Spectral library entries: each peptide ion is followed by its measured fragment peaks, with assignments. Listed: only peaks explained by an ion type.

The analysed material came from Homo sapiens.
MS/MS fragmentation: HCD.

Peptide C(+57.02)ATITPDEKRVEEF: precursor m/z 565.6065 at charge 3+
102.05|14.2 imm E
120.08|48.2 imm F
133.04|41.8 a1
166.09|39.1 y1
187.14|55.1 internal-TI-CO
197.13|6.7 internal-TI-H2O
204.08|100.0 a2
215.14|43.2 internal-TI
232.07|29.5 b2
277.12|15.8 y2-H2O
315.11|9.2 b3-H2O
316.19|7.6 internal-TIT
333.12|22.9 b3
428.19|6.5 b4-H2O
468.74|13.5 y7++
574.78|76.9 y9++
616.30|11.5 y10-H2O++
625.31|72.4 y10++
679.34|10.2 y5
681.84|10.2 y11++
723.36|7.4 y12-H2O++
732.37|21.1 y12++
767.89|11.5 y13++
807.44|8.2 y6
936.48|17.2 y7
1148.55|71.6 y9
1249.60|23.7 y10
Chance of being right: 0.99